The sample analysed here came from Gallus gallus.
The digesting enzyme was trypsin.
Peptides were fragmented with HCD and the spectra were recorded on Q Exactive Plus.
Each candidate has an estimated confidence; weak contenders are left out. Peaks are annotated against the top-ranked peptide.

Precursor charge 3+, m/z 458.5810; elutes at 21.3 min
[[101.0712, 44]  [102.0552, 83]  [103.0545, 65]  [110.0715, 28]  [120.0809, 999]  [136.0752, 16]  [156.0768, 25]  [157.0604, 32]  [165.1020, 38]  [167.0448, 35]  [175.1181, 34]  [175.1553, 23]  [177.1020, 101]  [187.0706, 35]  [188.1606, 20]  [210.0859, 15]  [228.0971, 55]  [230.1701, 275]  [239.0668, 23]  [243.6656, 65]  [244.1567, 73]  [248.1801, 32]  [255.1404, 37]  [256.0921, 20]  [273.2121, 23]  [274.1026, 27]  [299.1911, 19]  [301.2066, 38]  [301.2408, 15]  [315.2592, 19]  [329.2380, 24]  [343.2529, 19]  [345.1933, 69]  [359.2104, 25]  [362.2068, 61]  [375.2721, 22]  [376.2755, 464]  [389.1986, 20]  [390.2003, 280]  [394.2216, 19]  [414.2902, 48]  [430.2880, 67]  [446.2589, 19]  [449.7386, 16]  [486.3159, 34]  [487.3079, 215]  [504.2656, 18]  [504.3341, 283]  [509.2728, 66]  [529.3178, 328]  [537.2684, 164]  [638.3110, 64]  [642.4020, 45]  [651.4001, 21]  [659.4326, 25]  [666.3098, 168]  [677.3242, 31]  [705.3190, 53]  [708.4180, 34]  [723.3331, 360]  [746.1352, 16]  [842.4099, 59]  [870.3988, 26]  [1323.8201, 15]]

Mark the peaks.
376.2755 [y1], 504.3341 [y2], 651.4001 [y3], 708.4180 [y4], 390.2003 [b1], 537.2684 [b2], 666.3098 [b3], 723.3331 [b4], 870.3988 [b5], 487.3079 [y2-NH3], 244.1567 [y2-NH3++], 705.3190 [b4-H2O], 362.2068 [a1], 509.2728 [a2], 638.3110 [a3], 842.4099 [a5], 187.0706 [EG internal], 101.0712 [immonium Q], 102.0552 [immonium E], 120.0809 [immonium F], 230.1701 [cleaved tag]

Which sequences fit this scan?
* [TMT6plex]-C[Carbamidomethyl]FEGFQK[TMT6plex] - very high, 99%

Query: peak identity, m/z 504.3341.
For m/z 504.3341, the assignment is y2: the last 2 residues (QK), charge 1+.

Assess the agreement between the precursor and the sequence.
Taking 458.5811 as the calculated m/z, the error equals -0.2 ppm.